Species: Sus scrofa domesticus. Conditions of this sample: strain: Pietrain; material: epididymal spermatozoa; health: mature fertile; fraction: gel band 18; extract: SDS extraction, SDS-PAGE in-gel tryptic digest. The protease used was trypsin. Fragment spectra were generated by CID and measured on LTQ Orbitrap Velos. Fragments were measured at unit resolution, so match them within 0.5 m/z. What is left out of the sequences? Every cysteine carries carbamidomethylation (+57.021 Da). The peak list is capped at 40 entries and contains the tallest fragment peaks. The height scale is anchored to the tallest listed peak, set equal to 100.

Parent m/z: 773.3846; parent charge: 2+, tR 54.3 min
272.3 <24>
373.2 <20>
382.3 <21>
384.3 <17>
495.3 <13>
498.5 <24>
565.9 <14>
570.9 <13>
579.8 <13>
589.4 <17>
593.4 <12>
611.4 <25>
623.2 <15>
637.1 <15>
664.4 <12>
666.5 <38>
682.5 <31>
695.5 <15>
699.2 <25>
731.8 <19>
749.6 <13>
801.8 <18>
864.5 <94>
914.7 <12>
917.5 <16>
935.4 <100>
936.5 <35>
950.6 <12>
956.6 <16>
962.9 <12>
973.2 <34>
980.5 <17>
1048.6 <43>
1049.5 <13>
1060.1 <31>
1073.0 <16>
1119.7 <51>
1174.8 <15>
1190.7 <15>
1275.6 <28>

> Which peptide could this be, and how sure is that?
GAVQAALADDFNTPR
Confidence: near certain, 99%
Close rivals: none

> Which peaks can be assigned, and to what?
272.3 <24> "y2"
373.2 <20> "y3"
382.3 <21> "unknown"
384.3 <17> "unknown"
495.3 <13> "unknown"
498.5 <24> "b6"
565.9 <14> "unknown"
570.9 <13> "unknown"
579.8 <13> "unknown"
589.4 <17> "unknown"
593.4 <12> "b7-H2O"
611.4 <25> "b7"
623.2 <15> "unknown"
637.1 <15> "unknown"
664.4 <12> "b8-H2O"
666.5 <38> "unknown"
682.5 <31> "b8"
695.5 <15> "unknown"
699.2 <25> "unknown"
731.8 <19> "unknown"
749.6 <13> "y6"
801.8 <18> "unknown"
864.5 <94> "y7"
914.7 <12> "unknown"
917.5 <16> "y8-H2O"
935.4 <100> "y8"
936.5 <35> "y8 M+1"
950.6 <12> "unknown"
956.6 <16> "unknown"
962.9 <12> "unknown"
973.2 <34> "unknown"
980.5 <17> "unknown"
1048.6 <43> "y9"
1049.5 <13> "y9 M+1"
1060.1 <31> "unknown"
1073.0 <16> "unknown"
1119.7 <51> "y10"
1174.8 <15> "unknown"
1190.7 <15> "y11"
1275.6 <28> "unknown"

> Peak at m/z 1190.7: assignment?
m/z 1190.7 is due to y11, that is, the last 11 residues (AALADDFNTPR), charge 1+.

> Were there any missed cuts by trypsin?
None present.